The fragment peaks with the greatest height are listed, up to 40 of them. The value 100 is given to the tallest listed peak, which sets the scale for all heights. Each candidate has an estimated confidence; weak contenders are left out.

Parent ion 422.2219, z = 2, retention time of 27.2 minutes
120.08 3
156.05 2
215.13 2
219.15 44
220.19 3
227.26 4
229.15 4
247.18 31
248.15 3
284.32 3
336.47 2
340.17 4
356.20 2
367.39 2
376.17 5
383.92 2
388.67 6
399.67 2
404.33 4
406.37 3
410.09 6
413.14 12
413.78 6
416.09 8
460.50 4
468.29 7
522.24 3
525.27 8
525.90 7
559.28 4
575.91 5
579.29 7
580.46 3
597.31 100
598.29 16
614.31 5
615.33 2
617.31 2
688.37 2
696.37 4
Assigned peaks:
| m/z | ion |
|---|---|
| 156.05 | y1 +H |
| 227.26 | y2 +A |
| 340.17 | y3 +L |
| 468.29 | y4 +Q |
| 597.31 | y5 +E |
| 696.37 | y6 +V |
| 247.18 | b2 +FV |
| 376.17 | b3 +E |
| 617.31 | b5 +QL |
| 688.37 | b6 +A |
| 579.29 | y5-H2O |
| 229.15 | b2-H2O |
| 219.15 | a2 |
| 413.14 | p-H2O++ |
| 580.46 | y5-H2O iso1 |
| 598.29 | y5 iso1 |
Best match: FVEQLAH
Conf.: near certain, 99%
PTMs: none | Molecular formula: C39H58N10O11 | Calculated mass: 842.4287 Da | Mass error: +0.7 ppm | Intensity explained: 73% | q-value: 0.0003 | Protein: Anthrax toxin receptor 1 (ANTXR1, Q9H6X2) | Protein positions: 65-71 | Taxon: Homo sapiens

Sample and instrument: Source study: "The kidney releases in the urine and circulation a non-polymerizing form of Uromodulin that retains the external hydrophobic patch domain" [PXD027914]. This one is from Homo sapiens. Experimental condition: method: Orbitrap Fusion Lumos, chymotrypsin digest, CID. Peptides were produced with chymotrypsin as the protease. Fragmentation: CID. MS2 resolution: low (0.5 m/z tolerance).